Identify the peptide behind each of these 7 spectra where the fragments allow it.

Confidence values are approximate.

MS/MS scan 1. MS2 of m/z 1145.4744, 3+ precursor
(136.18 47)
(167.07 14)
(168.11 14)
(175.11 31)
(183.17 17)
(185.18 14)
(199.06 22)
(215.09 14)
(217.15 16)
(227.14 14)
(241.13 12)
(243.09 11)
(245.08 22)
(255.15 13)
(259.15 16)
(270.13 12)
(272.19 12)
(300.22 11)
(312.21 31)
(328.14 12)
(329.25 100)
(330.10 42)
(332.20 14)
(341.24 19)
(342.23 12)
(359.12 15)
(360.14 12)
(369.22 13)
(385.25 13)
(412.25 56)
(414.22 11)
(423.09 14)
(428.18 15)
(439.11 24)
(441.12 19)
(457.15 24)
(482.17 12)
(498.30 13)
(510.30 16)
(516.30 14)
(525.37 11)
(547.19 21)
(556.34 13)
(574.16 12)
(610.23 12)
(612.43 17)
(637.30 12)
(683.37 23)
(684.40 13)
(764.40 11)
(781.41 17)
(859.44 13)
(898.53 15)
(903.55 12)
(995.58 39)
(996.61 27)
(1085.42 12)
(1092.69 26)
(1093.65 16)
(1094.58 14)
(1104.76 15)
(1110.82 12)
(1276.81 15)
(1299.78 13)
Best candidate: none found

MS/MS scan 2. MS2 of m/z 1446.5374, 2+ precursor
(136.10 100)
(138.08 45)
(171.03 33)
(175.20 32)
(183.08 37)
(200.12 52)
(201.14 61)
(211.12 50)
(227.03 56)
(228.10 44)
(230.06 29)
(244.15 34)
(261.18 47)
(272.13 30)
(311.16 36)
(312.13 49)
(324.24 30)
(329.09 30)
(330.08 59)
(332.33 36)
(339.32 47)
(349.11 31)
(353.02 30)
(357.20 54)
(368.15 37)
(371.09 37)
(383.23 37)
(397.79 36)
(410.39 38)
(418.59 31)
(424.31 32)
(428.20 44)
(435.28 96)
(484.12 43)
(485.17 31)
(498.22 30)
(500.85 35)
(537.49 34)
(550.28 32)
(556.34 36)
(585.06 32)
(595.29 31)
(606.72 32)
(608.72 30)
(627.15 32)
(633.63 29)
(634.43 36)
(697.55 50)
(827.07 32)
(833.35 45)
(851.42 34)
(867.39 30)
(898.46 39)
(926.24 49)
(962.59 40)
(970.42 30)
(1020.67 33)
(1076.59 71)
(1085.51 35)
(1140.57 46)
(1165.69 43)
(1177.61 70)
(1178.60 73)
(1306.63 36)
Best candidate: not identified

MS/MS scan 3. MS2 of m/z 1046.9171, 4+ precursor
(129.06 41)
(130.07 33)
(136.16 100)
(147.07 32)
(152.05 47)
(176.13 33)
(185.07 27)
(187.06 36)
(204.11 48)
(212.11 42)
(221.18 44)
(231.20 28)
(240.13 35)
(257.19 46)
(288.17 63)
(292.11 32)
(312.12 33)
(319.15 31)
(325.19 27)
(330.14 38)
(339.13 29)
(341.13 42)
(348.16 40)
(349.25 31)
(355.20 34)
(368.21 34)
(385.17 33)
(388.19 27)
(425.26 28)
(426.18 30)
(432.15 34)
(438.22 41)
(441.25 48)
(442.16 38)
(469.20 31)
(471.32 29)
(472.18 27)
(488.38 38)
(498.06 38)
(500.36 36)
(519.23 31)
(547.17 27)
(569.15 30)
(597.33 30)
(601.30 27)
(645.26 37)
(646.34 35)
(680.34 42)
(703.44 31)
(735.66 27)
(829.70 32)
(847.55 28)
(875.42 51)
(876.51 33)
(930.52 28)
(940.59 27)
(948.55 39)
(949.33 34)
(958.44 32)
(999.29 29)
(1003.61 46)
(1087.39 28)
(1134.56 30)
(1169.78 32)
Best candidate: no confident match

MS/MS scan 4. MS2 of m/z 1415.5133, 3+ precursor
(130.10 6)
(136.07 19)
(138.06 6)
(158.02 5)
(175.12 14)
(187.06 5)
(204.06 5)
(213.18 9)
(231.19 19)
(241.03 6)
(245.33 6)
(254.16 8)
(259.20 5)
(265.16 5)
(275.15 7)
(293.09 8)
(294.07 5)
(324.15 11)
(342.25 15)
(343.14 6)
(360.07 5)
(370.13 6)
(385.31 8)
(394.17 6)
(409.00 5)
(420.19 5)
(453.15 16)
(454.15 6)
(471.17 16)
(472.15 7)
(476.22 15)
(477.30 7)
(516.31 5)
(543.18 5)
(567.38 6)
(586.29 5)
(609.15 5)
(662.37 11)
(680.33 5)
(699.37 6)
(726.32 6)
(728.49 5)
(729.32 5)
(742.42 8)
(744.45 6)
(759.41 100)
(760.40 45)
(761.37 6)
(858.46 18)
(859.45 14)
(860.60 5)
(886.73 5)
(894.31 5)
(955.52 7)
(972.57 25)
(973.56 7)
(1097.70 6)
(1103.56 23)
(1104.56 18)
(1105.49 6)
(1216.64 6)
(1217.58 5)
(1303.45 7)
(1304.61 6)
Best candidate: no reliable match

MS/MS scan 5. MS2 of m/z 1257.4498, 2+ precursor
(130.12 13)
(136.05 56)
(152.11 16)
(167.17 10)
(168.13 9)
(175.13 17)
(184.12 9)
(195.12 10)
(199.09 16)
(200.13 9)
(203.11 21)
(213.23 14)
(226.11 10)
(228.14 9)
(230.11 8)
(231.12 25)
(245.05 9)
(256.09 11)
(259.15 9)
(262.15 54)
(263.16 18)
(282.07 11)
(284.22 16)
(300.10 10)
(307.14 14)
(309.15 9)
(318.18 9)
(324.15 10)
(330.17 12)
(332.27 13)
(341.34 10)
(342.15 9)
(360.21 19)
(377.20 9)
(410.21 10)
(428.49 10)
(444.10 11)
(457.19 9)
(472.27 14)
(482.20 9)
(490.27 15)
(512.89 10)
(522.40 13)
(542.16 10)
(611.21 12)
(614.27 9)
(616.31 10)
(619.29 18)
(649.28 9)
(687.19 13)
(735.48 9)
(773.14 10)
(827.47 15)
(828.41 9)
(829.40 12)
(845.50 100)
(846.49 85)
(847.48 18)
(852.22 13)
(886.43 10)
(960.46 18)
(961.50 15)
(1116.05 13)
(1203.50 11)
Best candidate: TEEES[Phospho]ETES[Phospho]EGSVDPEELDSR (prob. 45%); else TEEESET[Phospho]ES[Phospho]EGSVDPEELDSR (prob. 20%); else TEEES[Phospho]ETESEGS[Phospho]VDPEELDSR (prob. 10%); else TEEES[Phospho]ET[Phospho]ESEGSVDPEELDSR (prob. 10%); else other (prob. 15%)
Peak annotations (best match): 175.13 = y1 | 203.11 = a2 | 231.12 = b2 | 262.15 = y2 | 360.21 = b3 or y3-NH3 | 377.20 = y3 | 472.27 = y4-H2O | 490.27 = y4 | 619.29 = y5 | 687.19 = b6-H3PO4 | 845.50 = y7 | 886.43 = b7 | 960.46 = y8 | 1203.50 = y11

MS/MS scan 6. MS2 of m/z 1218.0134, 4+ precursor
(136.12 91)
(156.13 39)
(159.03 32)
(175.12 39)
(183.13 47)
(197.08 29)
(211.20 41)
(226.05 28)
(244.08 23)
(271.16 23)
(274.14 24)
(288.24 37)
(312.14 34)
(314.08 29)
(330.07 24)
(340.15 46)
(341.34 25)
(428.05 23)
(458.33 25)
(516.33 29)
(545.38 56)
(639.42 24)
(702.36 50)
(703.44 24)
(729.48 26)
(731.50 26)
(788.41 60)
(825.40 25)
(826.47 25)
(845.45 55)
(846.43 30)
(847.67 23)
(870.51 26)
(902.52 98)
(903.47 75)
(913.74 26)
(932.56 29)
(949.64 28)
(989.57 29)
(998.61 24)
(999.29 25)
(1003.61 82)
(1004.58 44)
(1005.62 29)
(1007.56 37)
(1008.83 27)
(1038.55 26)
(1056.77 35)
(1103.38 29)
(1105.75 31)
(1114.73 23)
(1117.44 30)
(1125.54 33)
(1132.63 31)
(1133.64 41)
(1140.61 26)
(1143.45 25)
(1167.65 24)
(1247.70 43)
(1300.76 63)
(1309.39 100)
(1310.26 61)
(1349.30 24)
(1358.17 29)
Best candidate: unidentified

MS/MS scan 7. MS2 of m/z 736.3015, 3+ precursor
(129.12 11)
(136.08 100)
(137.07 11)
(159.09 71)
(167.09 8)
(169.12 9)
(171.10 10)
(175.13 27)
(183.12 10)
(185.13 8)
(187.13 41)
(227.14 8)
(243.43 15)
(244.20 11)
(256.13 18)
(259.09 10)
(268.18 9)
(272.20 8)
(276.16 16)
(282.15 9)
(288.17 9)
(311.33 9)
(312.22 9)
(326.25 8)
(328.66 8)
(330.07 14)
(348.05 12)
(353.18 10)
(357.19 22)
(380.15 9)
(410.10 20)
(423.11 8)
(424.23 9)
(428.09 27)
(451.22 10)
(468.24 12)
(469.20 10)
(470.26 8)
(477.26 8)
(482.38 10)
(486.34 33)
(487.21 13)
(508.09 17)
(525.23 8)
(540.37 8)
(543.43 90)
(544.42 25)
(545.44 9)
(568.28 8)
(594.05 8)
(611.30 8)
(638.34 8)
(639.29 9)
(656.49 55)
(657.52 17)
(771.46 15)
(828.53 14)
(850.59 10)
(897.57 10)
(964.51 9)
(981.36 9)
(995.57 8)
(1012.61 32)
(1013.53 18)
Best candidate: SVST[Phospho]PSDAGSQDS[Phospho]GDLGPLTR (prob. 40%); else SVS[Phospho]TPSDAGSQDS[Phospho]GDLGPLTR (prob. 30%); else SVSTPSDAGS[Phospho]QDS[Phospho]GDLGPLTR (prob. 10%); else SVSTPS[Phospho]DAGSQDS[Phospho]GDLGPLTR (prob. 10%); else other (prob. 10%)
Peak annotations (best match): 159.09 = a2 | 169.12 = b2-H2O | 175.13 = y1 | 187.13 = b2 | 256.13 = b3-H2O | 272.20 = y5++ | 276.16 = y2 | 357.19 = b4-H3PO4 | 486.34 = y4 | 487.21 = y4 M+1 | 540.37 = b11-H2O++ | 543.43 = y5 | 544.42 = y5 M+1 | 638.34 = y6-H2O | 639.29 = b6 | 656.49 = y6 | 657.52 = y6 M+1 | 771.46 = y7 | 828.53 = y8 | 897.57 = y9-H3PO4 | 995.57 = y9

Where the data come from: The specimen is from Mus musculus. For these measurements the instrument was Orbitrap Fusion Lumos. Fragments were measured at unit resolution, so match them within 0.5 m/z.